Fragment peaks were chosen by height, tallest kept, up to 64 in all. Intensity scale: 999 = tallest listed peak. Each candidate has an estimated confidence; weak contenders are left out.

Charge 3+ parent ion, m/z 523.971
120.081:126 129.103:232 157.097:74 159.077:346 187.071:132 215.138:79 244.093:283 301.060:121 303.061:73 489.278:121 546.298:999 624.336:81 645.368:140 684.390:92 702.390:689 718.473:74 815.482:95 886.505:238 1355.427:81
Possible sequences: {"DAGITLLAIGVGSGIGR": "99%"}
Share of listed intensity explained: 84% | Species: Dreissena polymorpha | Precursor neutral mass: 1568.891 Da
Assignments:
ion	m/z
internal GV-CO	129.10
internal GV	157.10
a2+	159.08
b2+	187.07
internal IT	215.14
b3+	244.09
y5+	489.28
y6+	546.30
y7+	645.37
b7+	684.39
y8+	702.39
y10+	886.51

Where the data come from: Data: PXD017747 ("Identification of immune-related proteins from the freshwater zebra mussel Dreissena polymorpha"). The sample was prepared from Dreissena polymorpha. Proteins were cut into peptides with trypsin. The instrument was Q Exactive HF.